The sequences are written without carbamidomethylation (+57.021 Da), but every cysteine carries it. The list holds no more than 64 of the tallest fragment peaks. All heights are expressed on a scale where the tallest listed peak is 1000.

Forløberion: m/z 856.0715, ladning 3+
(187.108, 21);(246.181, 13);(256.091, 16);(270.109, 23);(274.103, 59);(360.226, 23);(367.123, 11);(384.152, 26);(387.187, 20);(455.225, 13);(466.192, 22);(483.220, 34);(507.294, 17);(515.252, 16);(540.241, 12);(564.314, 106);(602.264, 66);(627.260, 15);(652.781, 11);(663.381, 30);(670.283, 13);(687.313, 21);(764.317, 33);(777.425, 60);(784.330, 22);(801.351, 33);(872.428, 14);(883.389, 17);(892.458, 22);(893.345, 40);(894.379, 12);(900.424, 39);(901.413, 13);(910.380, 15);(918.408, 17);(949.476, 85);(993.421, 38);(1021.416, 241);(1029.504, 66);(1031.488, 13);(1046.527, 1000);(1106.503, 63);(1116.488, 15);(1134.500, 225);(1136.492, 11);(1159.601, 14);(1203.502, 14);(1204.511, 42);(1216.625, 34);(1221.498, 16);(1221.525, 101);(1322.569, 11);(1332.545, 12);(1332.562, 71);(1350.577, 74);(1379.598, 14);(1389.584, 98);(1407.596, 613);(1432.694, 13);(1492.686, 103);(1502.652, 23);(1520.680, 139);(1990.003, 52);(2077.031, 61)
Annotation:
246.181  y2
360.226  y3
507.294  y4
564.314  y5
663.381  y6
777.425  y7
892.458  y8
949.476  y9
1046.527  y10
1159.601  y11
1216.625  y12
1432.694  y14
2077.031  y19
627.260  b5
764.317  b6
893.345  b7
1021.416  b8
1134.500  b9
1221.525  b10
1350.577  b11
1407.596  b12
1520.680  b13
1029.504  y10-NH3
515.252  y10-NH3++
1116.488  b9-H2O
1204.511  b10-NH3
602.264  b10-H2O++
1332.562  b11-H2O
1389.584  b12-H2O
1502.652  b13-H2O
993.421  b18-NH3++
1106.503  a9
1379.598  a12
1492.686  a13
256.091  internal SEG-H2O
270.109  internal PGD
274.103  internal SEG
384.152  internal PGDN
387.187  internal LSEG
483.220  internal PGDNV
540.241  internal PGDNVG
Shortlist:
1) [Carbamyl]-SVEMHHEQLSEGLPGDNVGFNVK 0.85
PTMs: carbamylation on the N-terminus | Theoretical neutral mass: 2565.1918 Da | Precursor mass error: +0.3 ppm | Share of listed intensity explained: 90% | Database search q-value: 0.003 | Order not shown by the fragments: S1-M4, V22-K23

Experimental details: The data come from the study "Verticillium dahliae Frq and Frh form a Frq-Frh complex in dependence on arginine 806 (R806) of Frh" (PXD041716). Source species: Verticillium dahliae JR2. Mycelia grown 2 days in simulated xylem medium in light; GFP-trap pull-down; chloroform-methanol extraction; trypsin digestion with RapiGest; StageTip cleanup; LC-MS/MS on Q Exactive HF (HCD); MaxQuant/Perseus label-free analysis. Recorded for this sample: strain: JR2; material: mycelium; medium: simulated xylem medium; time: 2 days; extract: GFP pull-down eluate. Digestion enzyme: trypsin. MS/MS acquired on Q Exactive HF. Note that fragments of known charge are reported as if singly charged.